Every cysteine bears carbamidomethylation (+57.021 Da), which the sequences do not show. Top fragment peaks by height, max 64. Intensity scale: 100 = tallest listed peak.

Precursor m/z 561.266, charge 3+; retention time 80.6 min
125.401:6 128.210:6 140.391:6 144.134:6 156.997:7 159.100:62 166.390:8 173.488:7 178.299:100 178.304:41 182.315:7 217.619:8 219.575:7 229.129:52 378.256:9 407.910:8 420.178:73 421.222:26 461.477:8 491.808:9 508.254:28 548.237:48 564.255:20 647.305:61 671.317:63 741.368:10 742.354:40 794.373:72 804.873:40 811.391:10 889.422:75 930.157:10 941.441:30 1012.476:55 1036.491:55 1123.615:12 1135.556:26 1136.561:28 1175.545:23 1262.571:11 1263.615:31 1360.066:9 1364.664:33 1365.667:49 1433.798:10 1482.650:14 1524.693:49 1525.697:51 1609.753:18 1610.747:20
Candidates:
1. GKMSSYAFFVQTCR, 99%
PTMs: only the fixed ones
Calculated monoisotopic mass: 1680.7752 Da
Matched intensity: 75%
Observed mass: 1680.776 Da
Peak labels:
125.401 6 n/a
128.210 6 n/a
140.391 6 n/a
144.134 6 n/a
156.997 7 n/a
159.100 62 z_1
166.390 8 n/a
173.488 7 n/a
178.299 100 n/a
178.304 41 n/a
182.315 7 n/a
217.619 8 n/a
219.575 7 n/a
229.129 52 n/a
378.256 9 n/a
407.910 8 n/a
420.178 73 z_3
421.222 26 c_4
461.477 8 n/a
491.808 9 n/a
508.254 28 c_5
548.237 48 z_4
564.255 20 y_4
647.305 61 z_5
671.317 63 c_6
741.368 10 n/a
742.354 40 c_7
794.373 72 z_6
804.873 40 z_13(2+)
811.391 10 n/a
889.422 75 c_8
930.157 10 n/a
941.441 30 z_7
1012.476 55 z_8
1036.491 55 c_9
1123.615 12 n/a
1135.556 26 c_10
1136.561 28 c_10+i
1175.545 23 z_9
1262.571 11 z_10
1263.615 31 c_11
1360.066 9 n/a
1364.664 33 c_12
1365.667 49 c_12+i
1433.798 10 n/a
1482.650 14 n/a
1524.693 49 c_13
1525.697 51 c_13+i
1609.753 18 z_13+H
1610.747 20 z_13+H+i

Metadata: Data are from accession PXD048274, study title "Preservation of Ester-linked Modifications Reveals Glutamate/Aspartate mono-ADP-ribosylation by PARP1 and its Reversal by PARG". Source species: Homo sapiens. Recorded for this sample: strain: U2OS; material: cells; genotype: HPF1 knockout; treatment: hydrogen peroxide; dose: 2 mM; time: 10 min; extract: whole cell lysate, mono-ADP-ribose peptide enrichment. Enzyme used for proteolysis: trypsin. Setup: Orbitrap Fusion Lumos, ETD.